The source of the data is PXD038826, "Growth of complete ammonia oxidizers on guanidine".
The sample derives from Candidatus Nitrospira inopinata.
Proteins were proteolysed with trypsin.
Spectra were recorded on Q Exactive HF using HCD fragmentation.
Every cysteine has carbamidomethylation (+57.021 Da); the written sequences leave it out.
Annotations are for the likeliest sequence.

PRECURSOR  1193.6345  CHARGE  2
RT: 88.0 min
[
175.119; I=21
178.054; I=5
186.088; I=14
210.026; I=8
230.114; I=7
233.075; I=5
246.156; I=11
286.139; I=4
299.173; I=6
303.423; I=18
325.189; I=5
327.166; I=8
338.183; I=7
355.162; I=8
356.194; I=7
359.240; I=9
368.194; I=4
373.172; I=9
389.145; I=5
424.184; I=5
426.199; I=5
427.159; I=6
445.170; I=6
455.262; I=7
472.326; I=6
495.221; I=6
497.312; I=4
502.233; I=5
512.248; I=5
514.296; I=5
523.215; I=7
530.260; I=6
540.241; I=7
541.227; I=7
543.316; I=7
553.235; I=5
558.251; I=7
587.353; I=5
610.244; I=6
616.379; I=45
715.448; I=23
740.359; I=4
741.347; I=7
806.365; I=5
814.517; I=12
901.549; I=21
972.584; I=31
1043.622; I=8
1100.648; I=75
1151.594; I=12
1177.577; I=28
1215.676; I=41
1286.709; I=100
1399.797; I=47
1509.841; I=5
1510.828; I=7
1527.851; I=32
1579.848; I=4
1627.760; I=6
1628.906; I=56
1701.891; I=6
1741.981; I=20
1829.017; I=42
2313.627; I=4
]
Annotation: 175.119 -> y1, 186.088 -> b2, 230.114 -> int(TQ), 246.156 -> y2, 286.139 -> int(DGI), 359.240 -> y3, 373.172 -> int(SDGI), 427.159 -> b5-H2O, 445.170 -> b5, 472.326 -> y4, 530.260 -> a6, 540.241 -> b6-H2O, 541.227 -> b6-NH3, 558.251 -> b6, 616.379 -> y6, 715.448 -> y7, 740.359 -> b8-H2O, 741.347 -> b8-NH3, 814.517 -> y8, 901.549 -> y9, 972.584 -> y10, 1043.622 -> y11, 1100.648 -> y12, 1215.676 -> y13, 1286.709 -> y14, 1399.797 -> y15, 1509.841 -> y16-H2O, 1510.828 -> y16-NH3, 1527.851 -> y16, 1628.906 -> y17, 1741.981 -> y18, 1829.017 -> y19
Peptide matches:
1. NASDGISLTQIADGAASVVGSLLAR [99%]
Molecular formula: C100H172N30O37
Precursor mass error: +1.9 ppm
Matched intensity: 76%
Bonds covered: 20 of 24
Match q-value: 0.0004
Source protein: Flagellin (hag, A0A0S4KVJ2)
Residues: 67-91
Protein's organism: Candidatus Nitrospira
Order not fixed by the main ion series: N1-A2, S3-G5, G20-S21